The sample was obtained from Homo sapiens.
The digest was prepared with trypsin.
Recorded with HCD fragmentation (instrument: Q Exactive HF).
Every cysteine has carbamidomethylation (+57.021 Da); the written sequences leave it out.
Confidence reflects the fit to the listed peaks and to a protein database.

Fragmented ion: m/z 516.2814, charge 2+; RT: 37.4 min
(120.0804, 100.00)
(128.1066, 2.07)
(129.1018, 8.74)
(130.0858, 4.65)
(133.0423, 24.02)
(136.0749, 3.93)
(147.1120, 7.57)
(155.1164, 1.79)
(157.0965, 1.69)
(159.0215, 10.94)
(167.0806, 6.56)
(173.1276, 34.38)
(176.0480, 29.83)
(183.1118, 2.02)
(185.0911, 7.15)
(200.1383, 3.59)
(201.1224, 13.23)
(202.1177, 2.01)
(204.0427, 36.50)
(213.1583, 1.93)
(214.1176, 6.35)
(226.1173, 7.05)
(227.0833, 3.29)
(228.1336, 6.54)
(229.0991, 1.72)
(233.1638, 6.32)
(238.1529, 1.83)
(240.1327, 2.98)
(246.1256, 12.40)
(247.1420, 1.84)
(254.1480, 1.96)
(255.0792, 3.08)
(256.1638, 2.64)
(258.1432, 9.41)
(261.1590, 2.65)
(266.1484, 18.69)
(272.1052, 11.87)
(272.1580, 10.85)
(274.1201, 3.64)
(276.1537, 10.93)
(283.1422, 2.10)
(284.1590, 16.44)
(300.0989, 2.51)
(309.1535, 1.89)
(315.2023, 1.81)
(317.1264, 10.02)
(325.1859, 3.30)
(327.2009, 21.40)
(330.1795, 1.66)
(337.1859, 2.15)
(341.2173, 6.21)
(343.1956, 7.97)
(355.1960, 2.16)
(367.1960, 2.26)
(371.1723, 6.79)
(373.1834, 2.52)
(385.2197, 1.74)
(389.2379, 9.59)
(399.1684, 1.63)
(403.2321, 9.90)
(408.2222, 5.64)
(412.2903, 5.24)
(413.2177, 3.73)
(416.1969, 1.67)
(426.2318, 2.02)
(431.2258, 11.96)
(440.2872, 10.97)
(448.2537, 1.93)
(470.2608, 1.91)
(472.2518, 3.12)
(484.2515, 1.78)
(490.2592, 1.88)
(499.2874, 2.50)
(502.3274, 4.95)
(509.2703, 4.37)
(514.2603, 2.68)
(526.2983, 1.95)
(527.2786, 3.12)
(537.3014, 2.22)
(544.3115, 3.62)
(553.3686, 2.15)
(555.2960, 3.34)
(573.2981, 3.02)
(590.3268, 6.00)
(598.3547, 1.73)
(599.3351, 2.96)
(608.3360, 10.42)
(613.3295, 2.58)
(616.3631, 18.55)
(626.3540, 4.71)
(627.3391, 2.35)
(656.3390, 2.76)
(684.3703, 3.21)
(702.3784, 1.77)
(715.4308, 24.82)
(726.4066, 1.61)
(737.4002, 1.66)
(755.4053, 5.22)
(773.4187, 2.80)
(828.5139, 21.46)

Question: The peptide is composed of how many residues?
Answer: 8 residues in total.

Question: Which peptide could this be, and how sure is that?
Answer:
1) [+43.0058]-CLVNLIEK (strong)

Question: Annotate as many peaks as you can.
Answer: 204.0427: b1; 176.0480: a1; 715.4308: y6; 133.0423: imm. C(cam); 828.5139: y7; 327.2009: int. LVN; 616.3631: y5; 440.2872: int. LVNL; 276.1537: y2; 317.1264: b2; 389.2379: y3; 258.1432: y2-H2O; 129.1018: y1-H2O; 147.1120: y1; 341.2173: int. NLI; 130.0858: y1-NH3; 599.3351: y5-NH3; 470.2608: int. NLIE; 598.3547: y5-H2O; 416.1969: b3

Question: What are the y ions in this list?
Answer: y1, y2, y3, y5, y6 and y7.